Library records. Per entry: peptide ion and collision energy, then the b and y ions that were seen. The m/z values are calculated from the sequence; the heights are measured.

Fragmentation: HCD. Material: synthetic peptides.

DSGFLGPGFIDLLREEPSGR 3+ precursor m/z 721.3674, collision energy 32
- {"mz": 175.12, "int": 30} = y(1)
- {"mz": 203.07, "int": 30} = b(2)
- {"mz": 260.09, "int": 80} = b(3)
- {"mz": 407.16, "int": 110} = b(4)
- {"mz": 416.23, "int": 60} = y(4)
- {"mz": 520.24, "int": 30} = b(5)
- {"mz": 528.79, "int": 80} = y(9)²⁺
- {"mz": 545.27, "int": 20} = y(5)
- {"mz": 577.26, "int": 10} = b(6)
- {"mz": 586.31, "int": 20} = y(10)²⁺
- {"mz": 642.85, "int": 30} = y(11)²⁺
- {"mz": 716.38, "int": 20} = y(12)²⁺
- {"mz": 744.89, "int": 60} = y(13)²⁺
- {"mz": 793.42, "int": 440} = y(14)²⁺
- {"mz": 821.93, "int": 999} = y(15)²⁺
- {"mz": 878.47, "int": 430} = y(16)²⁺
- {"mz": 952.01, "int": 30} = y(17)²⁺
- {"mz": 980.52, "int": 50} = y(18)²⁺

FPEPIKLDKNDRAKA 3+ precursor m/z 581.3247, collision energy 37
- {"mz": 245.13, "int": 130} = b(2)
- {"mz": 374.17, "int": 40} = b(3)
- {"mz": 401.73, "int": 40} = y(7)²⁺
- {"mz": 445.29, "int": 100} = y(4)
- {"mz": 459.24, "int": 40} = y(8)²⁺
- {"mz": 515.79, "int": 50} = y(9)²⁺
- {"mz": 560.32, "int": 40} = y(5)
- {"mz": 579.83, "int": 320} = y(10)²⁺
- {"mz": 636.38, "int": 120} = y(11)²⁺
- {"mz": 674.36, "int": 130} = y(6)
- {"mz": 684.90, "int": 999} = y(12)²⁺
- {"mz": 749.42, "int": 90} = y(13)²⁺
- {"mz": 797.95, "int": 120} = y(14)²⁺
- {"mz": 802.45, "int": 210} = y(7)
- {"mz": 917.48, "int": 240} = y(8)
- {"mz": 1030.56, "int": 260} = y(9)
- {"mz": 1158.66, "int": 150} = y(10)
- {"mz": 1368.80, "int": 40} = y(12)

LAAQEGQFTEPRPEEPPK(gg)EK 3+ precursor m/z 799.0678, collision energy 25
- {"mz": 185.13, "int": 200} = b(2)
- {"mz": 256.17, "int": 60} = b(3)
- {"mz": 384.22, "int": 80} = b(4)
- {"mz": 513.27, "int": 90} = b(5)
- {"mz": 660.85, "int": 460} = y(10)²⁺
- {"mz": 698.35, "int": 40} = b(7)
- {"mz": 712.40, "int": 40} = y(5)
- {"mz": 725.37, "int": 170} = y(11)²⁺
- {"mz": 775.89, "int": 250} = y(12)²⁺
- {"mz": 849.43, "int": 290} = y(13)²⁺
- {"mz": 913.46, "int": 90} = y(14)²⁺
- {"mz": 941.97, "int": 999} = y(15)²⁺
- {"mz": 1006.49, "int": 879} = y(16)²⁺
- {"mz": 1067.54, "int": 50} = y(8)
- {"mz": 1070.52, "int": 210} = y(17)²⁺
- {"mz": 1106.04, "int": 320} = y(18)²⁺
- {"mz": 1141.56, "int": 70} = y(19)²⁺

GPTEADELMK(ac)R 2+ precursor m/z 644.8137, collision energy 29
- {"mz": 155.08, "int": 290} = b(2)
- {"mz": 175.12, "int": 150} = y(1)
- {"mz": 256.13, "int": 280} = b(3)
- {"mz": 345.22, "int": 140} = y(2)
- {"mz": 385.17, "int": 110} = b(4)
- {"mz": 456.21, "int": 70} = b(5)
- {"mz": 476.26, "int": 300} = y(3)
- {"mz": 567.78, "int": 20} = y(9)²⁺
- {"mz": 571.24, "int": 50} = b(6)
- {"mz": 589.35, "int": 340} = y(4)
- {"mz": 616.30, "int": 170} = y(10)²⁺
- {"mz": 700.28, "int": 20} = b(7)
- {"mz": 718.39, "int": 390} = y(5)
- {"mz": 813.36, "int": 20} = b(8)
- {"mz": 833.42, "int": 869} = y(6)
- {"mz": 904.46, "int": 999} = y(7)
- {"mz": 944.40, "int": 20} = b(9)
- {"mz": 1033.50, "int": 589} = y(8)
- {"mz": 1134.55, "int": 470} = y(9)

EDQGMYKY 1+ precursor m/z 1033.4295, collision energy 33
- {"mz": 310.18, "int": 999} = y(2)
- {"mz": 373.14, "int": 174} = b(3)
- {"mz": 430.16, "int": 856} = b(4)
- {"mz": 473.24, "int": 587} = y(3)
- {"mz": 561.20, "int": 539} = b(5)
- {"mz": 604.28, "int": 95} = y(4)
- {"mz": 661.30, "int": 159} = y(5)
- {"mz": 724.26, "int": 159} = b(6)
- {"mz": 789.36, "int": 222} = y(6)

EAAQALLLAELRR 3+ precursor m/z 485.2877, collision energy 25
- {"mz": 201.09, "int": 40} = b(2)
- {"mz": 322.70, "int": 30} = y(5)²⁺
- {"mz": 379.24, "int": 90} = y(6)²⁺
- {"mz": 435.78, "int": 210} = y(7)²⁺
- {"mz": 492.32, "int": 410} = y(8)²⁺
- {"mz": 527.84, "int": 999} = y(9)²⁺
- {"mz": 591.87, "int": 360} = y(10)²⁺
- {"mz": 627.39, "int": 380} = y(11)²⁺
- {"mz": 662.91, "int": 60} = y(12)²⁺

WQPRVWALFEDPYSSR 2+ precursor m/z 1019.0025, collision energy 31
- {"mz": 175.12, "int": 70} = y(1)
- {"mz": 315.15, "int": 20} = b(2)
- {"mz": 568.30, "int": 20} = b(4)
- {"mz": 609.30, "int": 999} = y(5)
- {"mz": 667.37, "int": 20} = b(5)
- {"mz": 724.33, "int": 30} = y(6)
- {"mz": 861.93, "int": 80} = y(14)²⁺
- {"mz": 924.48, "int": 20} = b(7)
- {"mz": 1037.57, "int": 20} = b(8)
- {"mz": 1113.52, "int": 10} = y(9)
- {"mz": 1184.56, "int": 30} = y(10)
- {"mz": 1313.68, "int": 50} = b(10)
- {"mz": 1370.64, "int": 40} = y(11)
- {"mz": 1428.71, "int": 769} = b(11)
- {"mz": 1469.71, "int": 30} = y(12)

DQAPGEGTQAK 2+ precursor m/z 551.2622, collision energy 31
- {"mz": 244.09, "int": 759} = b(2)
- {"mz": 315.13, "int": 230} = b(3)
- {"mz": 394.20, "int": 310} = y(8)²⁺
- {"mz": 429.72, "int": 70} = y(9)²⁺
- {"mz": 447.26, "int": 10} = y(4)
- {"mz": 504.28, "int": 50} = y(5)
- {"mz": 633.32, "int": 30} = y(6)
- {"mz": 690.34, "int": 100} = y(7)
- {"mz": 787.39, "int": 999} = y(8)
- {"mz": 858.43, "int": 250} = y(9)

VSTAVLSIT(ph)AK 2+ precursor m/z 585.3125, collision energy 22
- {"mz": 147.11, "int": 60} = y(1)
- {"mz": 187.11, "int": 260} = b(2)
- {"mz": 218.15, "int": 60} = y(2)
- {"mz": 288.16, "int": 40} = b(3)
- {"mz": 359.19, "int": 310} = b(4)
- {"mz": 399.16, "int": 140} = y(3)
- {"mz": 406.22, "int": 50} = y(7)²⁺
- {"mz": 458.26, "int": 360} = b(5)
- {"mz": 492.26, "int": 360} = y(9)²⁺
- {"mz": 512.25, "int": 100} = y(4)
- {"mz": 535.78, "int": 130} = y(10)²⁺
- {"mz": 571.34, "int": 170} = b(6)
- {"mz": 599.28, "int": 719} = y(5)
- {"mz": 658.38, "int": 40} = b(7)
- {"mz": 712.36, "int": 999} = y(6)
- {"mz": 811.43, "int": 639} = y(7)
- {"mz": 882.47, "int": 370} = y(8)
- {"mz": 983.52, "int": 609} = y(9)
- {"mz": 1070.55, "int": 300} = y(10)

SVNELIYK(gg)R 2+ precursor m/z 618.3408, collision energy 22
- {"mz": 175.12, "int": 140} = y(1)
- {"mz": 187.11, "int": 220} = b(2)
- {"mz": 301.15, "int": 160} = b(3)
- {"mz": 417.26, "int": 170} = y(2)
- {"mz": 430.19, "int": 340} = b(4)
- {"mz": 468.27, "int": 20} = y(6)²⁺
- {"mz": 525.29, "int": 869} = y(7)²⁺
- {"mz": 543.28, "int": 320} = b(5)
- {"mz": 574.82, "int": 30} = y(8)²⁺
- {"mz": 580.32, "int": 999} = y(3)
- {"mz": 656.36, "int": 150} = b(6)
- {"mz": 693.40, "int": 889} = y(4)
- {"mz": 806.49, "int": 480} = y(5)
- {"mz": 819.42, "int": 30} = b(7)
- {"mz": 935.53, "int": 180} = y(6)
- {"mz": 1049.57, "int": 320} = y(7)
- {"mz": 1061.56, "int": 60} = b(8)